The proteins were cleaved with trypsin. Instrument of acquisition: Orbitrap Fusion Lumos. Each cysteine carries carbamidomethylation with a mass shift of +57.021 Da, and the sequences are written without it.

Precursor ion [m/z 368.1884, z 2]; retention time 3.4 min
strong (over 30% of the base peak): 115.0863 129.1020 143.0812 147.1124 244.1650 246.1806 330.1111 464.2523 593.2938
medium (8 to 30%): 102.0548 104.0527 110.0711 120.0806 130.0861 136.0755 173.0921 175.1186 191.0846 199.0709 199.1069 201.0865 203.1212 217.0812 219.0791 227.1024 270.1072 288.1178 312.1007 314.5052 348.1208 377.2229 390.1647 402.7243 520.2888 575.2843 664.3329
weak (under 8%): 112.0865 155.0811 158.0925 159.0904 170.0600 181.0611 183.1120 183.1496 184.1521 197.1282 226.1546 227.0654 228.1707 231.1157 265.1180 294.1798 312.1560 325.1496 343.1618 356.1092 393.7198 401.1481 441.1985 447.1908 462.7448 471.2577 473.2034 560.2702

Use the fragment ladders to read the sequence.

The uncharged mass of the precursor at m/z 368.1884 (2+) is 734.362 Da.

y-ion ladder, read starting at the C-terminus, from H2O plus a proton (19.018):
y1 147.1124: +128.0946 = K
y2 246.1806: +99.0682 = V
y3 377.2229: +131.0423 = M
y4 464.2523: +87.0294 = S
y5 593.2938: +129.0415 = E
y6 664.3329: +71.0391 = A
The whole peptide (MH+) lies 71.04 above the last y ion, matching A

The peptide in the match is AAESMVK, at 734.363 Da by calculation.

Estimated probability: 99%
Fragment assignments:
147.1124,y1
246.1806,y2
377.2229,y3
464.2523,y4
593.2938,y5
664.3329,y6
143.0812,b2
129.1020,y1-H2O
130.0861,y1-NH3
228.1707,y2-H2O
575.2843,y5-H2O
115.0863,a2
173.0921,int. AE-CO
191.0846,int. SM-CO
199.0709,int. ES-H2O
201.0865,int. AE
203.1212,int. MV-CO
217.0812,int. ES
219.0791,int. SM
231.1157,int. MV
270.1072,int. AES-H2O
288.1178,int. AES
330.1111,int. ESM-H2O
348.1208,int. ESM
447.1908,int. ESMV
102.0548,immonium E
104.0527,immonium M